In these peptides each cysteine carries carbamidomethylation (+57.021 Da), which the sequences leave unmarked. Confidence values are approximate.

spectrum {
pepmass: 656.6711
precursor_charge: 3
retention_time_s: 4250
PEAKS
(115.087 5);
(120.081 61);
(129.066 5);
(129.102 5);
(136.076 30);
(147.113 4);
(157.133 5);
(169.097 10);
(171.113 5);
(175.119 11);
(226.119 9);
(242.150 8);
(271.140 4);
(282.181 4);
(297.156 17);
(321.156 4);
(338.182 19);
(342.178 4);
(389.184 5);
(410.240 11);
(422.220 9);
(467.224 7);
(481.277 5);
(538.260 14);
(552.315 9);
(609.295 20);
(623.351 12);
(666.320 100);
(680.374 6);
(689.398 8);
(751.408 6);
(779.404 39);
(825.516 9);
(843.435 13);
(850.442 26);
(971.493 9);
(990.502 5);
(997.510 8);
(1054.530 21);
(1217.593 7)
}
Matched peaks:
| m/z | ion |
|---|---|
| 175.119 | y1+ |
| 338.182 | y2+ |
| 467.224 | y3+ |
| 538.260 | y4+ |
| 609.295 | y5+ |
| 666.320 | y6+ |
| 779.404 | y7+ |
| 850.442 | y8+ |
| 997.510 | y9+ |
| 1054.530 | y10+ |
| 1217.593 | y11+ |
| 129.066 | b2+ |
| 226.119 | b3+ |
| 297.156 | b4+ |
| 410.240 | b5+ |
| 680.374 | b9+ |
| 751.408 | b10+ |
| 971.493 | b12+ |
| 321.156 | y2-NH3+ |
| 169.097 | int. AP |
| 171.113 | int. IG |
| 242.150 | int. AIG |
| 271.140 | int. GAAA |
| 282.181 | int. PAI |
| 481.277 | int. PAIGAA |
| 120.081 | imm. F |
| 136.076 | imm. Y |
Peptide candidates:
1. GAPAIGAAAAYGFALGAAEYR 99%
Modifications: none
Formula: C90H134N24O26
Calculated monoisotopic mass: 1966.9901 Da
Error: +0.7 ppm
Bonds covered: 16 of 20
Stretches of unproven order: G1-A2, G6-A9

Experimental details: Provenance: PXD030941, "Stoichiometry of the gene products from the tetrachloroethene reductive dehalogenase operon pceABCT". The sample is from Dehalobacter restrictus. The proteins underwent trypsin digestion. Instrument and fragmentation method: Orbitrap Exploris 480, HCD.